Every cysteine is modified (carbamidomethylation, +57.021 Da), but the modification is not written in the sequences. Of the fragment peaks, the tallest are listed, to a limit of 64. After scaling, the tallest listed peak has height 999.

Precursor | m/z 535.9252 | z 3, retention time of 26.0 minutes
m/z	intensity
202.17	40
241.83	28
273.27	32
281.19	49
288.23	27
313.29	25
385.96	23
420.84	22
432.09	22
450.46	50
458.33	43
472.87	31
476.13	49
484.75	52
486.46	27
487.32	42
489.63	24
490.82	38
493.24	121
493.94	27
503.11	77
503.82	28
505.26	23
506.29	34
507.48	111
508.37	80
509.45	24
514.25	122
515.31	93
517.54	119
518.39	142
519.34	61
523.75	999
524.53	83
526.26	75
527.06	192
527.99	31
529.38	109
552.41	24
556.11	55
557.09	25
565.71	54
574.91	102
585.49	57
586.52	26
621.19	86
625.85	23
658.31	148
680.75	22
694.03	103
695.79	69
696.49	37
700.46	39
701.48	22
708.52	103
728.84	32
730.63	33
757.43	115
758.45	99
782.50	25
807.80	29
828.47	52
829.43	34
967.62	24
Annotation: y4 503.11, y9^2+ 493.24, y10^2+ +Y 574.91, b2 +NS 202.17, b5 +AGQ 458.33, b6 +Y 621.19, y13-H2O^2+ 694.03
Match: NSAGQYPTGNINVDR
Certainty: probable, 90%
Mods: none; Formula: C66H104N22O25; Error: -0.3 ppm; Explained intensity: 12%; Cleavages seen: 4 of 14; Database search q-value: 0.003; Organism: Verticillium longisporum; Neutral mass: 1604.754 Da; Order not shown by the fragments: N1-S2, A3-Q5, P7-I11, N12-R15

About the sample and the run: Organism(s): Verticillium longisporum. The sample: strain: Vl43; material: culture supernatant (exoproteome); medium: simulated xylem medium; time: 4 days in test medium after 4 days pre-culture. Proteolysis: trypsin. Data were collected with CID fragmentation on LTQ Orbitrap Velos. The fragment scans are low resolution (about ±0.5 m/z).